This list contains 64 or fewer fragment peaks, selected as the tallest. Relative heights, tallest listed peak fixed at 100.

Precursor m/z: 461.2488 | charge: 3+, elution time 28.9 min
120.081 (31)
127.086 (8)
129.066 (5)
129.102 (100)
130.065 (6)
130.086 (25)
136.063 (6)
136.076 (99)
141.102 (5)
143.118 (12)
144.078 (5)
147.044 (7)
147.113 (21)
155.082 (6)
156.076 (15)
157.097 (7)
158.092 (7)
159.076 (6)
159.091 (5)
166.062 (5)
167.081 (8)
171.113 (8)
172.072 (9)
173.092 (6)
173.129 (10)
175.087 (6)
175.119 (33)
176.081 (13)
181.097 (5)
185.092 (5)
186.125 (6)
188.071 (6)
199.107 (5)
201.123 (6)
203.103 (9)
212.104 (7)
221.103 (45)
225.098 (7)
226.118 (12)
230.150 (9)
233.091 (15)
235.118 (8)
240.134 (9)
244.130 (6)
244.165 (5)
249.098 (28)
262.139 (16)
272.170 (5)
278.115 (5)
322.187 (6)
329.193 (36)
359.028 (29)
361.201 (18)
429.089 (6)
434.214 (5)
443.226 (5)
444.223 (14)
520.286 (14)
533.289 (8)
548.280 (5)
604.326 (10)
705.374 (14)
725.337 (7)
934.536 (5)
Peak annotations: 147.113: y1; 262.139: y2; 533.289: y5; 604.326: y6; 705.374: y7; 934.536: y9; 278.115: b2; 129.102: y1-H2O; 130.086: y1-NH3; 244.130: y2-H2O; 136.076: immonium Y
Putative peptide: YNGITKTATAVDK (firm)
PTMs: none | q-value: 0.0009 | Specificity: one end was not made by the enzyme | Order taken from the database: Y1-N2, G3-I4, T5-K6, T9-V11

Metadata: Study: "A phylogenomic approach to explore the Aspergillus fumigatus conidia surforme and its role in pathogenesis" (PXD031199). Sample conditions: material: conidial surface peptides (trypsin shaving); medium: potato dextrose agar. The protease here was trypsin. The mass spectrometer used for acquisition was Q Exactive HF.